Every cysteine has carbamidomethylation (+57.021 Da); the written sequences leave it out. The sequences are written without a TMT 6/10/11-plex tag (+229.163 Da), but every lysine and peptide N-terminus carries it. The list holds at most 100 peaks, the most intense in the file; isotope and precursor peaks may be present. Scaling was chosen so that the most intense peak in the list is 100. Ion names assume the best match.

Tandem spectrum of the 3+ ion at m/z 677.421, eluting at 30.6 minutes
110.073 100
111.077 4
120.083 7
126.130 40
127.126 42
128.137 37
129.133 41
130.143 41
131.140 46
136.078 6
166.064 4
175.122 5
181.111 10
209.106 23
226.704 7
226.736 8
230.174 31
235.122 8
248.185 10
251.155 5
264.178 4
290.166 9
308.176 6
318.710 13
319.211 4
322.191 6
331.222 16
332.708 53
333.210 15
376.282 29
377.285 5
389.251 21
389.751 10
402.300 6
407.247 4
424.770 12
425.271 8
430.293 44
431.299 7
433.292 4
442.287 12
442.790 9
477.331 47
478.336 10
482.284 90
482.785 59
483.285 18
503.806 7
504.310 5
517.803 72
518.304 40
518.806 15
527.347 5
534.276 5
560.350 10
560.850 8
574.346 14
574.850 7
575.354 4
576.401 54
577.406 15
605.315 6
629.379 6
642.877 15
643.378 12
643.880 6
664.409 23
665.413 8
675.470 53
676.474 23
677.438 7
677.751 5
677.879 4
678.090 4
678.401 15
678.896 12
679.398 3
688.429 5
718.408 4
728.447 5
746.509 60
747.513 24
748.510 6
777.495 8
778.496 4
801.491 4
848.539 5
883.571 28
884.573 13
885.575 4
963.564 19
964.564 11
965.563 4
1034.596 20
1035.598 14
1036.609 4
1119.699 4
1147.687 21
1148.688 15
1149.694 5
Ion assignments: y(1) +K at 376.282, y(2) +T at 477.331, y(3) +V at 576.401, y(4) +V at 675.470, y(5) +A at 746.509, y(6) +H at 883.571, y(6)^2 at 442.287, b(1) +T at 331.222, b(2) +V at 430.293, b(3) +P at 527.347, b(4) +H at 664.409, b(4)^2 at 332.708, b(5) +L at 777.495, b(5)^2 at 389.251, b(6) +A at 848.539, b(6)^2 at 424.770, b(7) +D at 963.564, b(7)^2 at 482.284, b(8) +A at 1034.596, b(8)^2 at 517.803, b(9) +I at 1147.687, b(9)^2 at 574.346, b(10)^2 +H at 642.877, a(2) at 402.300, a(9) at 1119.699, internal HA-28 at 181.111, internal HA at 209.106, internal PH at 235.122, internal HL at 251.155, internal HAV at 308.176, internal HLA at 322.191, internal HAVV at 407.247, internal PHLAD at 534.276, internal PHLADA at 605.315, immonium H at 110.073, tag ion at 230.174, reporter at 126.130, reporter at 127.126, reporter at 128.137, reporter at 129.133, reporter at 130.143, reporter at 131.140, immonium H+i at 111.077, b(4)^2+i at 333.210, y(1)+i at 377.285, b(5)^2+i at 389.751, b(6)^2+i at 425.271, b(2)+i at 431.299, y(6)^2+i at 442.790, y(2)+i at 478.336, b(7)^2+i at 482.785, b(7)^2+2i at 483.285, b(8)^2+i at 518.304, b(8)^2+2i at 518.806, b(9)^2+i at 574.850, b(9)^2+2i at 575.354, y(3)+i at 577.406, b(10)^2+i at 643.378, b(10)^2+2i at 643.880, b(4)+i at 665.413, y(4)+i at 676.474, y(5)+i at 747.513, y(5)+2i at 748.510, b(5)+i at 778.496, y(6)+i at 884.573, y(6)+2i at 885.575, b(7)+i at 964.564, b(7)+2i at 965.563, b(8)+i at 1035.598, b(8)+2i at 1036.609, b(9)+i at 1148.688, b(9)+2i at 1149.694
Sequence: TVPHLADAIHAVVTK
Posterior probability: 99%
Molecular formula: C87[13C]8H158N22[15N]2O24
Neutral mass: 2029.241 Da
Residues the ladder does not order: none

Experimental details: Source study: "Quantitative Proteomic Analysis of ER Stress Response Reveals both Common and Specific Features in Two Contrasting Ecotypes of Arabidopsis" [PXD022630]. Biological source: Arabidopsis thaliana. Recorded for this sample: material: whole seedlings. The sample was digested using trypsin. Instrument and fragmentation method: Q Exactive, HCD.